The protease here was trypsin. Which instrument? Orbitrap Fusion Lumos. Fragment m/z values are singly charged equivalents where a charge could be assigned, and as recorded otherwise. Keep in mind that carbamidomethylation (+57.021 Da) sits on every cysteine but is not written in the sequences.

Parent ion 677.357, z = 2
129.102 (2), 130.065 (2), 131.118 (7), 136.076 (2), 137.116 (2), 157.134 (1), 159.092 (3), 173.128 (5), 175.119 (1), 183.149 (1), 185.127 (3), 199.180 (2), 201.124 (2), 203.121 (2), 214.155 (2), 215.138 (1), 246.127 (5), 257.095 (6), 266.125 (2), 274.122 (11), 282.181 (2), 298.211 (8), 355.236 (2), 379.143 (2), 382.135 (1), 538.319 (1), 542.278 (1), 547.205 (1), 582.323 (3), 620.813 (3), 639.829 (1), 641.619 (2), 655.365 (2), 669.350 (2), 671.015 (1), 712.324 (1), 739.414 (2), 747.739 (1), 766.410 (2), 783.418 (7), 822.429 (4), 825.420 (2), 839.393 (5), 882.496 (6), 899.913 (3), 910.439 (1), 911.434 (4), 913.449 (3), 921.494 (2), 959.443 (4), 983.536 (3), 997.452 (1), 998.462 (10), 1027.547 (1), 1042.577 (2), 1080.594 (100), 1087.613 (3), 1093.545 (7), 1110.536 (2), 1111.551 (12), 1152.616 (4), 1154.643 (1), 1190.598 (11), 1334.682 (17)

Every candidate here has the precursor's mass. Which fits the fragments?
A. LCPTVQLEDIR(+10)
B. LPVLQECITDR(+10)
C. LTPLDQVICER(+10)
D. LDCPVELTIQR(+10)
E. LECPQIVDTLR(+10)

Answer: A (LCPTVQLEDIR(+10)).

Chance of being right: 0.99
Fragment annotation:
173.128  internal TV-CO
185.127  y1
201.124  internal TV
246.127  a2
274.122  b2
298.211  y2
542.278  y4
620.813  y10++
655.365  y5
783.418  y6
882.496  y7
983.536  y8
1080.594  y9